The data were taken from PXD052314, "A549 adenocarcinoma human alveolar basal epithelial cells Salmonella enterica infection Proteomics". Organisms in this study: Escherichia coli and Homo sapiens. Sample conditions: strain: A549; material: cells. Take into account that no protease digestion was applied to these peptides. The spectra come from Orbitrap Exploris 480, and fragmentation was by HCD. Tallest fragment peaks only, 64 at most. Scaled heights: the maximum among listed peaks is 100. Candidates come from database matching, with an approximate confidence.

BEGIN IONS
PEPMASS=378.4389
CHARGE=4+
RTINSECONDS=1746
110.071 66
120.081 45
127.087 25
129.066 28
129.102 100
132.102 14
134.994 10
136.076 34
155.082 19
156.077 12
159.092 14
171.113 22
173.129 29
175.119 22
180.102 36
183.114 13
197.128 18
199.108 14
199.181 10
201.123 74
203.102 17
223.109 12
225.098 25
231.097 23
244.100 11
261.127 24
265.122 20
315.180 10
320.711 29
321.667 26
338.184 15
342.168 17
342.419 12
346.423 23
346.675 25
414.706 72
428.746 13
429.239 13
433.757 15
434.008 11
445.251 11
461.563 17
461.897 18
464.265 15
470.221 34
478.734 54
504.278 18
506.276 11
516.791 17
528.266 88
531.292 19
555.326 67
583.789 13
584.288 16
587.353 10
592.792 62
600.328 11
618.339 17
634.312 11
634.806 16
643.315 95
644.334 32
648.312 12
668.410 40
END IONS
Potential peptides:
1) AGPTEVQWHCRAR, 0.99
PTMs: none
Molecular formula: C64H99N23O18S
Monoisotopic mass: 1509.7259 Da
Matched intensity: 41%
Bond coverage: 8 of 12
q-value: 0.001
Order not fixed by the main ion series: A1-G2, H9-A12
Fragment assignments:
m/z 175.119: y1
m/z 321.667: y5 2+
m/z 414.706: y6 2+
m/z 478.734: y7 2+
m/z 528.266: y8 2+
m/z 592.792: y9 2+
m/z 643.315: y10 2+
m/z 461.563: y11 3+
m/z 346.423: y11 4+
m/z 129.066: b2
m/z 470.221: y7-NH3 2+
m/z 583.789: y9-H2O 2+
m/z 634.312: y10-H2O 2+
m/z 634.806: y10-NH3 2+
m/z 110.071: immonium H
m/z 159.092: immonium W
m/z 346.675: y11 4+ 13C
m/z 461.897: y11 3+ 13C
m/z 584.288: y9-H2O 2+ 13C